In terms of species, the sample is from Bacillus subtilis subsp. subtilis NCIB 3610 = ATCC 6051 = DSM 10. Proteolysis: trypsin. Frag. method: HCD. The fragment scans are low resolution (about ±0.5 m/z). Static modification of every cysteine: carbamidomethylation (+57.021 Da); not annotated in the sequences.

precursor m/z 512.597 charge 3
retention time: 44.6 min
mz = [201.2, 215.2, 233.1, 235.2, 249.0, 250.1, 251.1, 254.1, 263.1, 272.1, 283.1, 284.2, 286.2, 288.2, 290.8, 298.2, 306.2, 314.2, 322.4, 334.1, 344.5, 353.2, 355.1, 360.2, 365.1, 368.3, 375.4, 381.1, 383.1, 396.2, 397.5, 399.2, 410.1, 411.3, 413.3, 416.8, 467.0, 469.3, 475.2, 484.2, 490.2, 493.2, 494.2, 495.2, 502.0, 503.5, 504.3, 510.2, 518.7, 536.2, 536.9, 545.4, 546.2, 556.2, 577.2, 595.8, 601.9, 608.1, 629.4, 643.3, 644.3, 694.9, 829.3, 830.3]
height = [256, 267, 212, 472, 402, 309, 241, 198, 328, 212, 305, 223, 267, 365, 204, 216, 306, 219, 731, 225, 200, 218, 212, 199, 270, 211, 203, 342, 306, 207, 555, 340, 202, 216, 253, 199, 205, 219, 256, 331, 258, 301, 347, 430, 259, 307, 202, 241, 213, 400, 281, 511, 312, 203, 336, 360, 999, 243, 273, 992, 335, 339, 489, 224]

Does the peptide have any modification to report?
No reportable modification.

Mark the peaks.
475.2 [y(4)], 643.3 [y(6) +PA], 829.3 [y(8) +GE], 694.9 [y(13)++], 263.1 [b(2) +FD], 410.1 [b(3) +F], 608.1 [b(5) +TP], 383.1 [b(7)++ +VG], 235.2 [a(2)], 644.3 [y(6) isotope], 830.3 [y(8) isotope]

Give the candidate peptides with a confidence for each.
FDFTPVGEPANLTK
Confidence in the match: high
Competing matches: n/a

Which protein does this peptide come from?
Ribonuclease J1 (rnjA, Q45493), residues 167 to 180.

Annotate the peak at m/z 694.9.
m/z 694.9, ion y(13)++, the last 13 residues (DFTPVGEPANLTK), charge 2+.

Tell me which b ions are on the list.
b2, b3, b5 and b7.